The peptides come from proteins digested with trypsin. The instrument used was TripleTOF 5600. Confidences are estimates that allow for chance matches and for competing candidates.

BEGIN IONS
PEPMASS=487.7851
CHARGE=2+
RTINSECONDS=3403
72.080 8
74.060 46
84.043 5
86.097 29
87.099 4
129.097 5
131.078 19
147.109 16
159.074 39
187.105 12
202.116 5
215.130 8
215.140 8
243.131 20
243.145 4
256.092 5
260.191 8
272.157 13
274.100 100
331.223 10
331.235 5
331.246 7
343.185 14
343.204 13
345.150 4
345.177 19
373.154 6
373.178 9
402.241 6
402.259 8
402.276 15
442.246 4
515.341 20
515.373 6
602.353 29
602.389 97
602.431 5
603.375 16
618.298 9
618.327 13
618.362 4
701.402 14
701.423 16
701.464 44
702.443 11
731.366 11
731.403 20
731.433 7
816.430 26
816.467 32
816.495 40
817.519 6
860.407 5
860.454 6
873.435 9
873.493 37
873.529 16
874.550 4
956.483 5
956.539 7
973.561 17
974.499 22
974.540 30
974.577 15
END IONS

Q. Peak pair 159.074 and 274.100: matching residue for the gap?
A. Difference 115.026, in line with aspartate (D) (residue mass 115.027).

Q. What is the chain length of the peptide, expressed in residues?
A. It has 10 residues.

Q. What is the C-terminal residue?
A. Lysine (K).

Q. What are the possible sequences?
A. {"TGDVSLAAIK": 0.99}

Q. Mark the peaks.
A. 147.109 is y1, 260.191 is y2, 331.235 is y3, 402.276 is y4, 515.341 is y5, 602.389 is y6, 701.464 is y7, 816.495 is y8, 873.493 is y9, 159.074 is b2, 274.100 is b3, 373.178 is b4, 256.092 is b3-H2O, 74.060 is a1, 131.078 is a2, 345.177 is a4, 974.540 is precursor, 187.105 is int VS, 272.157 is int SLA, 72.080 is V immonium, 86.097 is L/I immonium, 87.099 is L/I immonium 13C

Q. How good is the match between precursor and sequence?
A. m/z (calc) = 487.7795; error = +11.5 ppm.

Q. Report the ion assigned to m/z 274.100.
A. Ion b3 is the peak at m/z 274.100: the first 3 residues (TGD), charge 1+.

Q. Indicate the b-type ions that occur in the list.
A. b2, b3 and b4.